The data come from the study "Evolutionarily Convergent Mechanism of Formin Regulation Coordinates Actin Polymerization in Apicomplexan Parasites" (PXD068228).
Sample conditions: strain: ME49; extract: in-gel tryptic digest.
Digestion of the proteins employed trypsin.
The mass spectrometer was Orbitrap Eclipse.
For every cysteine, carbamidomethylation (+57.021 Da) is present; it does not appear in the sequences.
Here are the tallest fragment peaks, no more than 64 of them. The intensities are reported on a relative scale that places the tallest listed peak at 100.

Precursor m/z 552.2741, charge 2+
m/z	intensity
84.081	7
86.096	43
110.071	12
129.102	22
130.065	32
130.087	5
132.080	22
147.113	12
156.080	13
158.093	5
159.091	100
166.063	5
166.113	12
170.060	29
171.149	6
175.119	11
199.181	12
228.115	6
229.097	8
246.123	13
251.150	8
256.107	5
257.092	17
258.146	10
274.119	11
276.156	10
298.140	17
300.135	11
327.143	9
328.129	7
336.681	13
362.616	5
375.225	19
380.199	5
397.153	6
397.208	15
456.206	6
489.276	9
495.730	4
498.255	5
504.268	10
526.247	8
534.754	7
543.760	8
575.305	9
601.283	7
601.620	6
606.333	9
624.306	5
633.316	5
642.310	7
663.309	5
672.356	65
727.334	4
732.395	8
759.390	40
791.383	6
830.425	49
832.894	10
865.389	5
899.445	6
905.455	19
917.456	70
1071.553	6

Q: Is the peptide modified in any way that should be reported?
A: No modification to report.

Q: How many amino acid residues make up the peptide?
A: Length: 10 residues.

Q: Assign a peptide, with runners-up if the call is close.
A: WSASPAEVEK [0.99]

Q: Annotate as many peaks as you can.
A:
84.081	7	immonium K-NH3
86.096	43	none
110.071	12	none
129.102	22	y1-H2O
130.065	32	none
130.087	5	y1-NH3
132.080	22	none
147.113	12	y1
156.080	13	none
158.093	5	none
159.091	100	immonium W
166.063	5	none
166.113	12	none
170.060	29	none
171.149	6	none
175.119	11	none
199.181	12	none
228.115	6	none
229.097	8	none
246.123	13	a2
251.150	8	none
256.107	5	b2-H2O
257.092	17	none
258.146	10	y2-H2O
274.119	11	b2
276.156	10	y2
298.140	17	int(PAE)
300.135	11	none
327.143	9	b3-H2O
328.129	7	none
336.681	13	y6(2+)
362.616	5	none
375.225	19	y3
380.199	5	y7(2+)
397.153	6	none
397.208	15	int(PAEV)
456.206	6	none
489.276	9	none
495.730	4	none
498.255	5	none
504.268	10	y4
526.247	8	int(PAEVE)
534.754	7	none
543.760	8	precursor-NH3(2+)
575.305	9	y5
601.283	7	none
601.620	6	none
606.333	9	none
624.306	5	none
633.316	5	none
642.310	7	none
663.309	5	none
672.356	65	y6
727.334	4	none
732.395	8	none
759.390	40	y7
791.383	6	none
830.425	49	y8
832.894	10	none
865.389	5	none
899.445	6	y9-H2O
905.455	19	none
917.456	70	y9
1071.553	6	none

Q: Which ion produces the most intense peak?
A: Peak m/z 159.091 -> immonium W: the immonium ion of tryptophan.

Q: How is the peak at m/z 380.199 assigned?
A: Ion: y7(2+). m/z: 380.199. Corresponds to the last 7 residues (SPAEVEK), charge 2+.

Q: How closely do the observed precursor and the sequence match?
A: The m/z should be 552.2720 in theory, so the error is +3.8 ppm.